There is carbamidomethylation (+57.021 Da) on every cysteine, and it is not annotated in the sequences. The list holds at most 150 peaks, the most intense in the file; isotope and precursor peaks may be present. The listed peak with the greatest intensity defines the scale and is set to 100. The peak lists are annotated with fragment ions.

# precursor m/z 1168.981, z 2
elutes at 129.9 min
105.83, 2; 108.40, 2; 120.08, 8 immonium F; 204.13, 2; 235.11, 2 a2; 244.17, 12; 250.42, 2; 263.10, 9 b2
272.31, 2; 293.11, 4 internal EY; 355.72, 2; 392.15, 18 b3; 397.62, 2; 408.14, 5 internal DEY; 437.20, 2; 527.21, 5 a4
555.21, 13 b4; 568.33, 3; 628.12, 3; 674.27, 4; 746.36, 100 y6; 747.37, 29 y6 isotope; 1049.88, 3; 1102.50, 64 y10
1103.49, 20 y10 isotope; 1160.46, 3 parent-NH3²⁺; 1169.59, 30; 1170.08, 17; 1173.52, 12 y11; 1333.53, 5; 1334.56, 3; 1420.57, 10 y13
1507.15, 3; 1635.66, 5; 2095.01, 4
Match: FDEYFSQSCAPGSDPRSNLC, probability 0.90
Modifications: only the fixed ones
Calculated mass: 2335.9474 Da
Share of listed intensity explained: 73%
Bond coverage: 7 of 19
Protein match: Lactotransferrin (LTF, P02788)
Residues: 504-523
Residues whose order the peaks leave open: F1-D2, F5-Q7, S8-C9, P11-D14, P15-C20

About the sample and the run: The sample was obtained from Homo sapiens. Fragmentation by HCD.